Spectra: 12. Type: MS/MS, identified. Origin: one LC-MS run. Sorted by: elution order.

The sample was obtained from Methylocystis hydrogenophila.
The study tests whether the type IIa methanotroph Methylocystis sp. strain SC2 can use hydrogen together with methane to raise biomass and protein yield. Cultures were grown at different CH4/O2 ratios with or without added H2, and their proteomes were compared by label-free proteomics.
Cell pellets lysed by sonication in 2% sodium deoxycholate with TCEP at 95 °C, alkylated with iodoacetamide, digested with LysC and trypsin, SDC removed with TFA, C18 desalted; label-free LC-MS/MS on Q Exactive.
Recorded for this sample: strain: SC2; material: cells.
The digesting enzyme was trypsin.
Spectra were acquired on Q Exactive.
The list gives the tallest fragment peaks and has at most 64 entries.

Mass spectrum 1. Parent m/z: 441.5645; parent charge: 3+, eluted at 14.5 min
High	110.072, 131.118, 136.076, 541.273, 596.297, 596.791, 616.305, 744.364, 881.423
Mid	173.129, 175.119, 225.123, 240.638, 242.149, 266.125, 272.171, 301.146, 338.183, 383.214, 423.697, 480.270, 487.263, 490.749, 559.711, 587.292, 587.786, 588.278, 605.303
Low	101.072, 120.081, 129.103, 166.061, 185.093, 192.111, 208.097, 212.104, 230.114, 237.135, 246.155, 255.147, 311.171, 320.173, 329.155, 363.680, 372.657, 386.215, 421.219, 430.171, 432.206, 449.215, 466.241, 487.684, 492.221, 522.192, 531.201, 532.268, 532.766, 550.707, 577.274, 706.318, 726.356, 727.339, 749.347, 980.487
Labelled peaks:
ion	m/z
y1	175.119
y2	272.171
y3	386.215
y4	487.263
y5	616.305
y6	744.364
y7	881.423
y8	980.487
y8++	490.749
y9++	541.273
y10++	605.303
b2	242.149
y2-NH3	255.147
y6-H2O	726.356
y6-NH3	727.339
y6-H2O++	363.680
y7-H2O++	432.206
y9-H2O++	532.268
y9-NH3++	532.766
y10-H2O++	596.297
y10-NH3++	596.791
b2-NH3	225.123
int(NP)	212.104
int(QT)	230.114
int(VH)	237.135
int(HQ)	266.125
int(TVH-H2O)	320.173
int(TVH)	338.183
int(QTVH)	466.241
immonium Q	101.072
immonium H	110.072
Leading candidate: IQTVHQETNPR, very high
Modifications: none | Elemental formula: C55H91N19O19 | Cleavages seen: 10 of 10

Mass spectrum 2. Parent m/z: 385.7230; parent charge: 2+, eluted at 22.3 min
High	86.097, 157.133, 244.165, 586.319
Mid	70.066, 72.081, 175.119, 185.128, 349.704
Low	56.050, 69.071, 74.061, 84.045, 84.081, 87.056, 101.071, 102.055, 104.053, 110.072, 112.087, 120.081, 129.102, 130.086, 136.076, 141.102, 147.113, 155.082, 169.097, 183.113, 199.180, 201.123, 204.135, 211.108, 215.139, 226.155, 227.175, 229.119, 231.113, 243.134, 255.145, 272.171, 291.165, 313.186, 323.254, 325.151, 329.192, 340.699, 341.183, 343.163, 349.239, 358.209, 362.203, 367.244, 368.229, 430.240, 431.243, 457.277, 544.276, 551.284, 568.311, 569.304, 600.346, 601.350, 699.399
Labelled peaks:
ion	m/z
y1	147.113
y2	244.165
y3	358.209
y4	457.277
y5	586.319
y6	699.399
b2	185.128
y1-H2O	129.102
y1-NH3	130.086
y2-H2O	226.155
y3-NH3	341.183
y5-H2O	568.311
a2	157.133
int(EV-CO)	201.123
int(EV-H2O)	211.108
int(IE-CO)	215.139
int(EV)	229.119
int(IE)	243.134
int(EVN-H2O)	325.151
int(EVN)	343.163
immonium P	70.066
immonium V	72.081
immonium E-H2O	84.045
immonium K-NH3	84.081
immonium L/I	86.097
immonium N	87.056
immonium E	102.055
Leading candidate: AIEVNPK, very high
Modifications: none | Elemental formula: C34H59N9O11 | Cleavages seen: 6 of 6

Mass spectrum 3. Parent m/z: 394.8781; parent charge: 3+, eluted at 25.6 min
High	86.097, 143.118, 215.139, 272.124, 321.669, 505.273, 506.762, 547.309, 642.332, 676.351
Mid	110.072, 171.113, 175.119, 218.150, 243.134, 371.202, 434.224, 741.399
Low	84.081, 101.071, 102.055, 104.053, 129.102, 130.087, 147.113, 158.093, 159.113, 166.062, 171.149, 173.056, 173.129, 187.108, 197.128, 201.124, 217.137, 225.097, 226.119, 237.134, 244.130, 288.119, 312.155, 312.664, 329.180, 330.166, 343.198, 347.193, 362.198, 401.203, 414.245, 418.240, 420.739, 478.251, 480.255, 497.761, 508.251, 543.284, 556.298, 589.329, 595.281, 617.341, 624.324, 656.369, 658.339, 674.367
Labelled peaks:
ion	m/z
y1	175.119
y4	418.240
y5	505.273
y6	642.332
y6++	321.669
y7	741.399
y7++	371.202
y8++	420.739
y9++	478.251
y10++	506.762
y11++	556.298
b2	171.113
y1-NH3	158.093
y6-H2O	624.324
y6-H2O++	312.664
y7-H2O++	362.198
y10-H2O++	497.761
a2	143.118
int(SV-CO)	159.113
int(GD)	173.056
int(SV)	187.108
int(HS)	225.097
int(GSV-H2O)	226.119
int(VH)	237.134
int(GSV)	244.130
int(VGD)	272.124
immonium H	110.072
Leading candidate: AVGDVVHSGSVR, very high
Modifications: none | Elemental formula: C49H83N17O17 | Cleavages seen: 9 of 11
Probably co-isolated: IEISEAK (2+), giving y1 147.113, y2 218.150, b2 243.134, y3 347.193, y4 434.224, y5 547.309, y6 676.351

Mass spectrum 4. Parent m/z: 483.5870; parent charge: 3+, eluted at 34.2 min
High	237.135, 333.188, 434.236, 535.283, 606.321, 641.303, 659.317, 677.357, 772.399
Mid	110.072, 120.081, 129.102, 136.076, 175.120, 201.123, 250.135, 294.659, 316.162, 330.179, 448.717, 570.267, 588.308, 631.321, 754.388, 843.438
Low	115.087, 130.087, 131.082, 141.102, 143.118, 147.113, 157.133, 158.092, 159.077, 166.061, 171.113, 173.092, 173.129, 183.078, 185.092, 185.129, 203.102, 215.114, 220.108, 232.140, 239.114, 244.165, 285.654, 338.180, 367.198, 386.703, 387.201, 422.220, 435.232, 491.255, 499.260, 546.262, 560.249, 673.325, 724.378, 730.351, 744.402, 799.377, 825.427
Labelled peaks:
ion	m/z
y1	175.120
y2	232.140
y3	333.188
y4	434.236
y5	535.283
y6	606.321
y7	677.357
b2	237.135
b3	338.180
b6	659.317
b7	772.399
b7++	386.703
b8	843.438
b8++	422.220
y1-NH3	158.092
y2-NH3	215.114
y3-NH3	316.162
y6-H2O	588.308
y6-H2O++	294.659
y7-H2O++	330.179
b5-H2O	570.267
b6-H2O	641.303
b7-H2O	754.388
b8-H2O	825.427
b10-H2O++	499.260
a6	631.321
a7	744.402
int(TG-CO)	131.082
int(AL-CO)	157.133
int(TG)	159.077
int(AT)	173.092
int(TT-H2O)	185.092
int(AL)	185.129
int(TT)	203.102
int(HT)	239.114
immonium H	110.072
immonium Y	136.076
Leading candidate: VHTSYALAATTTGR, very high
Modifications: none | Elemental formula: C62H101N19O21 | Cleavages seen: 10 of 13

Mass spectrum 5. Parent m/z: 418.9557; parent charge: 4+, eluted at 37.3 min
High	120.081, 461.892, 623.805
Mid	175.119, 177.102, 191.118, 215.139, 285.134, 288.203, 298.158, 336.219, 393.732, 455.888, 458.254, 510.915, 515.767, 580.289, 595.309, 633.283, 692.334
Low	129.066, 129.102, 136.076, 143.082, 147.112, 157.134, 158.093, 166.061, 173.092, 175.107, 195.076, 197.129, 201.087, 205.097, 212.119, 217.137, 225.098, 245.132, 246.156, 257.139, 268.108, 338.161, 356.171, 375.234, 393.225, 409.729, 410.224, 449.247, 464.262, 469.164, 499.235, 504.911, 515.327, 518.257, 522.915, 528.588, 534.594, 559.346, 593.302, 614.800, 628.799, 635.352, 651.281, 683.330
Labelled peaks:
ion	m/z
y1	175.119
y2	288.203
y4	515.327
y5++	336.219
y6++	393.732
y7++	458.254
y8++	515.767
y9++	580.289
y10++	623.805
y11++	692.334
y11+++	461.892
y12+++	510.915
y13+++	534.594
b2	143.082
y1-NH3	158.093
y7-H2O++	449.247
y10-H2O++	614.800
y11-H2O++	683.330
int(HS)	225.098
int(FH-CO)	257.139
int(FH)	285.134
int(AFH)	356.171
int(HSED)	469.164
immonium F	120.081
Leading candidate: AAFHSEDEDRLNLR, very high
Modifications: none | Elemental formula: C70H109N23O25 | Cleavages seen: 12 of 13

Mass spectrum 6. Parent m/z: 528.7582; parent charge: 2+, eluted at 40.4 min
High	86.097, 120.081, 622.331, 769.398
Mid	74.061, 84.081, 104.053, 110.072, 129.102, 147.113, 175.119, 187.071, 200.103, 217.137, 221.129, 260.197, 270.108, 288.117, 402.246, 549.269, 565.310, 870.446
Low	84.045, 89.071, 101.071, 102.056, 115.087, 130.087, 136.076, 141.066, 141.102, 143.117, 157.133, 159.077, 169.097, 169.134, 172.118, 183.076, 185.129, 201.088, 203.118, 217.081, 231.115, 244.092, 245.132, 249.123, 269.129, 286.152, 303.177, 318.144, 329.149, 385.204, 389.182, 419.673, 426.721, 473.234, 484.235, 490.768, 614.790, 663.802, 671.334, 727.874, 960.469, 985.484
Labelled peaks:
ion	m/z
y1	175.119
y2	303.177
y3	402.246
y4	565.310
y5	622.331
y6	769.398
y6++	385.204
y7	870.446
b2	187.071
b3	288.117
y2-NH3	286.152
y7-H2O++	426.721
y8-H2O++	484.235
b3-H2O	270.108
a2	159.077
int(DT)	217.081
int(TF-CO)	221.129
int(TF-H2O)	231.115
int(TF)	249.123
immonium T	74.061
immonium Q-NH3	84.045
immonium Q	101.071
immonium F	120.081
immonium Y	136.076
Leading candidate: ADTFGYVQR, very high
Modifications: none | Elemental formula: C47H69N13O15 | Cleavages seen: 7 of 8

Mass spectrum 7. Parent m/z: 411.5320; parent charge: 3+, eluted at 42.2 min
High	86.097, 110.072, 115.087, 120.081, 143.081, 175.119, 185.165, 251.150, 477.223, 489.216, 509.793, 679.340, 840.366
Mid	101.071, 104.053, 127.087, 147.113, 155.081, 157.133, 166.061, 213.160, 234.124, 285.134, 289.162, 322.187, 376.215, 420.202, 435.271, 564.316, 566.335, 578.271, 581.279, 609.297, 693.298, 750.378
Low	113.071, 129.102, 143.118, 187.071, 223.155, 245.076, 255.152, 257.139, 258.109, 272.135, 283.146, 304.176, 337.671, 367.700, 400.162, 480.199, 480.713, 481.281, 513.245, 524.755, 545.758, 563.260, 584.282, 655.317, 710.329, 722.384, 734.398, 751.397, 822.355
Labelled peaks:
ion	m/z
y1	175.119
y2	289.162
y3	420.202
y4	477.223
y5	578.271
y6	693.298
y7	840.366
y8++	489.216
y9++	545.758
y10++	581.279
b2	143.081
b6	655.317
y2-NH3	272.135
y7-H2O	822.355
a2	115.087
int(IH-CO)	223.155
int(IH)	251.150
int(HF-CO)	257.139
int(HF)	285.134
int(HFD)	400.162
int(IHFD)	513.245
immonium L/I	86.097
immonium M	104.053
immonium H	110.072
immonium F	120.081
Leading candidate: AAIHFDTGMNR, very high
Modifications: none | Elemental formula: C52H81N17O16S | Cleavages seen: 10 of 10
Probably co-isolated: AADELFR (2+), giving b3 258.109, y2 322.187, y3 435.271, y4 564.316, y5 679.340, y6 750.378

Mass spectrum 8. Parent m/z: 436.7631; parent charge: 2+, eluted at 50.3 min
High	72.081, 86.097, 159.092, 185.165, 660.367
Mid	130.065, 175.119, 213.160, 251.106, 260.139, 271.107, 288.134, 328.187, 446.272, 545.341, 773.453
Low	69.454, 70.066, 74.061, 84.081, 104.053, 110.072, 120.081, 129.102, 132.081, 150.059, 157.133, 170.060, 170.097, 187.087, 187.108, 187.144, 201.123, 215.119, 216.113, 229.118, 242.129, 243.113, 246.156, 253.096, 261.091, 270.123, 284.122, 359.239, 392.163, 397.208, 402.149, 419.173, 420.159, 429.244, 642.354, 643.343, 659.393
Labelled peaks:
ion	m/z
y1	175.119
y2	246.156
y3	359.239
y4	446.272
y5	545.341
y6	660.367
y7	773.453
b2	213.160
b3	328.187
y4-NH3	429.244
y6-H2O	642.354
y6-NH3	643.343
a2	185.165
int(VS)	187.108
int(SI)	201.123
int(LD)	229.118
immonium V	72.081
immonium L/I	86.097
Leading candidate: VLDVSIAR, very high
Modifications: none | Elemental formula: C38H69N11O12 | Cleavages seen: 7 of 7

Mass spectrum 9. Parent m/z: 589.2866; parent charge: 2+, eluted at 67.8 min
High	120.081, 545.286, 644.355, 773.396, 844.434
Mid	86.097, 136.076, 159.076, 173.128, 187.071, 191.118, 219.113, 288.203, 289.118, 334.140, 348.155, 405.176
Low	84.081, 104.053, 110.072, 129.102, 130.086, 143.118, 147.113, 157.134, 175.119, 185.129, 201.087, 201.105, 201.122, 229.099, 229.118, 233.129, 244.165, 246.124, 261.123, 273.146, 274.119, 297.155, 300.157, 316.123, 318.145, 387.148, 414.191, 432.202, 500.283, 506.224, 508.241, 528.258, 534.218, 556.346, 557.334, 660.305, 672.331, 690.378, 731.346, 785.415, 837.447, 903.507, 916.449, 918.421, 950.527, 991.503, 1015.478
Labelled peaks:
ion	m/z
y2	288.203
y4	545.286
y5	644.355
y6	773.396
y7	844.434
y8	991.503
b2	187.071
b3	334.140
b4	405.176
b5	534.218
y4-NH3	528.258
a2	159.076
a5	506.224
int(AF-CO)	191.118
int(AE)	201.087
int(EV-CO)	201.122
int(AF)	219.113
int(EV)	229.118
int(AEV)	300.157
int(FAE)	348.155
int(PC[Carbamidomethyl]R)	414.191
immonium L/I	86.097
immonium F	120.081
Leading candidate: DAFAEVPC[Carbamidomethyl]RI, very high
Modifications: carbamidomethylation on C8 | Elemental formula: C51H80N14O16S | Cleavages seen: 6 of 9

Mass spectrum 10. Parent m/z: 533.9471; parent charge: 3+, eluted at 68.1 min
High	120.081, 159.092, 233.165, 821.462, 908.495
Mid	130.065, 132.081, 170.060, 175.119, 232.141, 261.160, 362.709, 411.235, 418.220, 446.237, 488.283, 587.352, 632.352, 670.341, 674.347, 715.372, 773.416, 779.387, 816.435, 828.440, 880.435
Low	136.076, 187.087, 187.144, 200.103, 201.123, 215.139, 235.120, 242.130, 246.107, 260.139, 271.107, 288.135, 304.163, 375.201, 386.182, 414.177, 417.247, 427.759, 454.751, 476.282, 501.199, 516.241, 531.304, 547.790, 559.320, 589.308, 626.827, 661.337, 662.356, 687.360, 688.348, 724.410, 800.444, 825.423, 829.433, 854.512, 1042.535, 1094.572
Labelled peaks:
ion	m/z
y1	175.119
y2	304.163
y3	417.247
y4	488.283
y5	587.352
y6	724.410
y6++	362.709
y7	821.462
y7++	411.235
y8	908.495
y8++	454.751
y9	1094.572
y9++	547.790
y11++	626.827
y12++	670.341
b2	261.160
y8-NH3++	446.237
y10-H2O++	589.308
y12-H2O++	661.337
a2	233.165
int(IS)	201.123
int(PH)	235.120
int(SGT)	246.107
immonium F	120.081
immonium W	159.092
Leading candidate: FISGTWSPHVALER, very high
Modifications: none | Elemental formula: C74H110N20O20 | Cleavages seen: 11 of 13
Probably co-isolated: WTM[Oxidation]TIWGR (2+), giving y2 232.141, b2 288.135, y3 418.220, y4 531.304, y5 632.352, y6 779.387, y7 880.435

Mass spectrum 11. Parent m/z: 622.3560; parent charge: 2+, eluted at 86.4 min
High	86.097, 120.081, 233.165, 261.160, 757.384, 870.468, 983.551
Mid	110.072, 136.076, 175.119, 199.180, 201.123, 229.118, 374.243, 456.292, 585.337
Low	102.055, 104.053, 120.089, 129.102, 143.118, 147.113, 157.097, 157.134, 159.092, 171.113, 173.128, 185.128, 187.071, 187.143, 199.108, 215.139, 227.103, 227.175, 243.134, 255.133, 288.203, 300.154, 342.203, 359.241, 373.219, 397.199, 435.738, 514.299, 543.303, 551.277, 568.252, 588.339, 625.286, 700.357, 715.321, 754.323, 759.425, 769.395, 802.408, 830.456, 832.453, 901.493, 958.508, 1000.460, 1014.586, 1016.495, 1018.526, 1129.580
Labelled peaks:
ion	m/z
y1	175.119
y2	288.203
y3	359.241
y4	456.292
y5	585.337
y6	700.357
y7	757.384
y8	870.468
y8++	435.738
y9	983.551
b2	261.160
b3	374.243
a2	233.165
int(IG-CO)	143.118
int(AI-CO)	157.134
int(IG)	171.113
int(AI)	185.128
int(EP-CO)	199.108
int(LL-CO)	199.180
int(EP)	227.103
int(LL)	227.175
immonium L/I	86.097
immonium E	102.055
immonium F	120.081
Leading candidate: FLLIGDEPAIR, very high
Modifications: none | Elemental formula: C58H94N14O16 | Cleavages seen: 9 of 10

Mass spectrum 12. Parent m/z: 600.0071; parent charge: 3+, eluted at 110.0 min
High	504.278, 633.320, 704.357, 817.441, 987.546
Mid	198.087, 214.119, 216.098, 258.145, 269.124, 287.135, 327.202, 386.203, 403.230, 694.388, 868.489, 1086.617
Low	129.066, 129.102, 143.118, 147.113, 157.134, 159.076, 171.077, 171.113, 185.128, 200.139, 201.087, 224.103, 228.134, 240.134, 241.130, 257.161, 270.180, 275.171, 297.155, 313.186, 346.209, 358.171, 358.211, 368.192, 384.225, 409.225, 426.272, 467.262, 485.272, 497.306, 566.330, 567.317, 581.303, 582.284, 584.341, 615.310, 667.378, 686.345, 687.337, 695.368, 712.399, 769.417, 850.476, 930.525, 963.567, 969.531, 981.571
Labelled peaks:
ion	m/z
y1	147.113
y2	275.171
y3	346.209
y4	403.230
y5	504.278
y6	633.320
y7	704.357
y8	817.441
y8++	409.225
y9	930.525
y10	987.546
y11	1086.617
b2	129.066
b3	216.098
b4	287.135
b5	386.203
b6	485.272
b8	712.399
b10	868.489
b11	981.571
y1-H2O	129.102
y2-H2O	257.161
y2-NH3	258.145
y6-H2O	615.310
y7-H2O	686.345
y7-NH3	687.337
y10-H2O	969.531
b3-H2O	198.087
b4-H2O	269.124
b5-H2O	368.192
b6-H2O	467.262
b7-H2O	581.303
b7-NH3	582.284
b8-H2O	694.388
b8-NH3	695.368
b10-H2O	850.476
b11-H2O	963.567
a5	358.211
int(AV-CO)	143.118
int(LA-CO)	157.134
int(AS)	159.076
int(AV)	171.113
int(LA)	185.128
int(NL-CO)	200.139
int(AE)	201.087
int(VN)	214.119
int(NL)	228.134
int(AVV)	270.180
int(VVN)	313.186
int(VNL)	327.202
int(TGAQ)	358.171
int(AVVN)	384.225
int(VVNL)	426.272
Leading candidate: GASAVVNLVGILAETGAQK, very high
Modifications: none | Elemental formula: C78H136N22O26 | Cleavages seen: 16 of 18